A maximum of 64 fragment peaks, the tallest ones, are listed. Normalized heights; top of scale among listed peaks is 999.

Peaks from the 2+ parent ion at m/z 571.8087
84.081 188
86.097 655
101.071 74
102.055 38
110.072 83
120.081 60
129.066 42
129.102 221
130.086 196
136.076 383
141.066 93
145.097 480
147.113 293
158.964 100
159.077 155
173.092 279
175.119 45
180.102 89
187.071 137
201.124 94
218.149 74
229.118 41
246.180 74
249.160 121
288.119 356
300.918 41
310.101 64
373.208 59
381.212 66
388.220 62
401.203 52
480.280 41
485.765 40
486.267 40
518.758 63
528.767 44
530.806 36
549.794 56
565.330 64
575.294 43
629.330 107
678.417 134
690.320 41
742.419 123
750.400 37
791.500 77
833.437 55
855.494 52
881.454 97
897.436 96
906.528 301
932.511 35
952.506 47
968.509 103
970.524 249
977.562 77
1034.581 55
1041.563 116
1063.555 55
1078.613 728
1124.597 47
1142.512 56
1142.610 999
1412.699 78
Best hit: unknown

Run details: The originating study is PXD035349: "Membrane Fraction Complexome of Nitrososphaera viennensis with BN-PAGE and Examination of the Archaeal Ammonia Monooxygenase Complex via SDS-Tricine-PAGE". Sample origin: Nitrososphaera viennensis EN76. Peptides were generated by digestion with trypsin. The spectra were recorded on Q Exactive HF. Peaks come from MaxQuant's processed lists, in which most multiply charged fragments are given as 1+.